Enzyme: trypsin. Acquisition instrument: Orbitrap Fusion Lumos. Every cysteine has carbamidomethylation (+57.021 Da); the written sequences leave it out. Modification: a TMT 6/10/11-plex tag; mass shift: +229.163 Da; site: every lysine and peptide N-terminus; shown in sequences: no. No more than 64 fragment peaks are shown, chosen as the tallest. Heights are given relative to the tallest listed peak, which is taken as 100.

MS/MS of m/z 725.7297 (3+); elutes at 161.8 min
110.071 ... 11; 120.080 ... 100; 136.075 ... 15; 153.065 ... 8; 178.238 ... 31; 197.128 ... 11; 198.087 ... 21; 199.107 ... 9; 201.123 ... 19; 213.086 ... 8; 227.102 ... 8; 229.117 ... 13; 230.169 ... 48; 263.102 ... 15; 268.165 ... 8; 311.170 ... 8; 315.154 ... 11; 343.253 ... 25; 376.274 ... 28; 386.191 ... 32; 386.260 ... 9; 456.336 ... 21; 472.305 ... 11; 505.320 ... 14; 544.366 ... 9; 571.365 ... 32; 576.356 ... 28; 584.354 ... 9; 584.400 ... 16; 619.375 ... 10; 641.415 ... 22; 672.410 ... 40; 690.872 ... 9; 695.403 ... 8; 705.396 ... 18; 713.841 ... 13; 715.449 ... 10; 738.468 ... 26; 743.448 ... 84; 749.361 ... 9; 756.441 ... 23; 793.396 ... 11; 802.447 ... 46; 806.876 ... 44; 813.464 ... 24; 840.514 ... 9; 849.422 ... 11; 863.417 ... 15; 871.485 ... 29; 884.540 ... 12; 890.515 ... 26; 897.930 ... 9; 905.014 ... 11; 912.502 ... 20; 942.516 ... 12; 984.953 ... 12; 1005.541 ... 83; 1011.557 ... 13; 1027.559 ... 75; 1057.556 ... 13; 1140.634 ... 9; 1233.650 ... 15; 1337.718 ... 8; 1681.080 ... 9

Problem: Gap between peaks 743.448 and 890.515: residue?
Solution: Subtraction gives 147.067, which matches the residue mass of phenylalanine (F) (147.068).

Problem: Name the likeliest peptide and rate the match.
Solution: {"LLDTAFDLDAFKNFS": "99%"}

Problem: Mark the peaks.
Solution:
immonium F 120.08
b5 743.45
b7 1005.54
cleaved tag 230.17
b4 672.41
b3 571.37
y5 871.49
b6 890.52
b1 343.25
b2 456.34
b9 1233.65
y7 1057.56
y6 942.52
b12++ 905.01
a5 715.45
int(FKN) 619.38

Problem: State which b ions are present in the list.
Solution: b1, b2, b3, b4, b5, b6, b7, b9 and b12.

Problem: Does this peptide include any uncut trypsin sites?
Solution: Uncut after K12; total 1.